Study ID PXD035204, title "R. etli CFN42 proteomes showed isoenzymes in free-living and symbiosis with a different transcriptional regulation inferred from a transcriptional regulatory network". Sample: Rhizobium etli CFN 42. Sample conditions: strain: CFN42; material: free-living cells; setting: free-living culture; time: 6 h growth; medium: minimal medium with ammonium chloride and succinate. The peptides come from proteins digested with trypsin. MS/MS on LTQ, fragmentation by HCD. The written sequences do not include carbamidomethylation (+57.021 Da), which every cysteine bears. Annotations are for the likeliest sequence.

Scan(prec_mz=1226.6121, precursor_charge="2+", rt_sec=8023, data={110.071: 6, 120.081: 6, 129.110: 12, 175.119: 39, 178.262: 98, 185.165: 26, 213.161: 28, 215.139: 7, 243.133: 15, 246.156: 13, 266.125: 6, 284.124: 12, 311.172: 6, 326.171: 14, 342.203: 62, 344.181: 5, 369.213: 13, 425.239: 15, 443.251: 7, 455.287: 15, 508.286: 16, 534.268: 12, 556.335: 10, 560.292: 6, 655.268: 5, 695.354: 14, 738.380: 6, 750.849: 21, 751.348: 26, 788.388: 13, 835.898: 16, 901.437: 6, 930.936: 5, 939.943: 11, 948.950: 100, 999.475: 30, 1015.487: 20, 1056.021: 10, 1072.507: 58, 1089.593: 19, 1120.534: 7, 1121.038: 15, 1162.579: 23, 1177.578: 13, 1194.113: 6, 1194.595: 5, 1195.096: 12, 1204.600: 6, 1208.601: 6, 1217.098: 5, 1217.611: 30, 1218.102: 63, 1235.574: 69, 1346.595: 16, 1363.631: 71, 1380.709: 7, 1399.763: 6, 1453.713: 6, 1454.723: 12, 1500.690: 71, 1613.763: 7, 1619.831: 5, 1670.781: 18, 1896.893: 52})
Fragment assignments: 175.119 y1 | 246.156 y2 | 508.286 y4 | 738.380 y6 | 901.437 y7 | 1015.487 y9 | 1072.507 y10 | 1235.574 y11 | 1363.631 y12 | 1500.690 y13 | 750.849 y13(2+) | 1613.763 y14 | 1670.781 y15 | 835.898 y15(2+) | 1896.893 y17 | 948.950 y17(2+) | 999.475 y18(2+) | 1056.021 y19(2+) | 1120.534 y20(2+) | 213.161 b2 | 342.203 b3 | 455.287 b4 | 556.335 b5 | 1089.593 b10 | 1380.709 b12 | 1346.595 y12-NH3 | 939.943 y17-H2O(2+) | 185.165 a2 | 1217.611 precursor-H2O(2+) | 1218.102 precursor-NH3(2+) | 215.139 internal LT | 243.133 internal LE | 266.125 internal HQ | 284.124 internal PEG | 326.171 internal ELT-H2O | 344.181 internal ELT | 534.268 internal PEGIH | 110.071 Imm-H | 751.348 y13(2+) M+1 | 1121.038 y20(2+) M+1
Likeliest peptide: VLELTPEGIHQYGGGYTEYVAR (99%)
Modified residues: none; Theoretical neutral mass: 2451.2070 Da; Intensity explained: 77%; Protein match: Probable ATP-binding protein YbiT (RHE_PB00012, Q2K1U2); Taxon: Rhizobium etli